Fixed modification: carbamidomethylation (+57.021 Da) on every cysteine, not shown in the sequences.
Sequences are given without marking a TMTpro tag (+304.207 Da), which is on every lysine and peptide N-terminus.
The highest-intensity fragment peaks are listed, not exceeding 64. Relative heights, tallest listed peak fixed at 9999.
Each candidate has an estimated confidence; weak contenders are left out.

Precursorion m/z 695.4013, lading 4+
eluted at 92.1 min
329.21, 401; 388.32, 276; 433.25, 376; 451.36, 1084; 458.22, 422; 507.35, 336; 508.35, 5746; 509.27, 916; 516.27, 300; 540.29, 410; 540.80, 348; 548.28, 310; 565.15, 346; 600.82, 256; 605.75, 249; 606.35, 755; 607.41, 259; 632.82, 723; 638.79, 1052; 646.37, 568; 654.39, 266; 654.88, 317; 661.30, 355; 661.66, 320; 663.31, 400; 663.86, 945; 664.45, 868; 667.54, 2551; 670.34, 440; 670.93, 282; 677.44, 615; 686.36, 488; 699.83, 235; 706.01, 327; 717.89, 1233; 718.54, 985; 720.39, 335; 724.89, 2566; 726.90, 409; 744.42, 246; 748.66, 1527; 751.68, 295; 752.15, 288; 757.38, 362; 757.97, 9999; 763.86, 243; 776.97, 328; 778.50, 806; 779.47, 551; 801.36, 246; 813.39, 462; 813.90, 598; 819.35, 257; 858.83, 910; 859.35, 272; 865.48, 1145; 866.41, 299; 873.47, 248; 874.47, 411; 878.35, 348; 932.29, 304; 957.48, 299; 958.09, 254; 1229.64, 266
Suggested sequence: GIFGVSPFETIDKDGVGK, 99%
Modified residues: only the fixed ones
Precursor error: -0.9 ppm
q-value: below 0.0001
Protein's organism: Streptomyces formicae
Observed mass: 2777.576 Da
Fragment assignments: y1 at 451.36 | y2 at 508.35 | y2 iso1 at 509.27 | y12(3+) at 638.79 | y7(2+) at 663.86 | y4 at 664.45 | b10(2+) at 670.34 | b11-H2O(2+) at 717.89 | b11(2+) at 726.90 | b5 at 778.50 | b6 at 865.48 | b6 iso1 at 866.41

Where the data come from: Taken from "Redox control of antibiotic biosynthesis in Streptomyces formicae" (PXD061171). Species: Streptomyces formicae. Sample conditions: material: whole-cell biomass; medium: SFM agar; time: 5 days growth. Digestion of the proteins employed trypsin. Setup: Orbitrap Eclipse, CID. The fragment scans are low resolution (about ±0.5 m/z).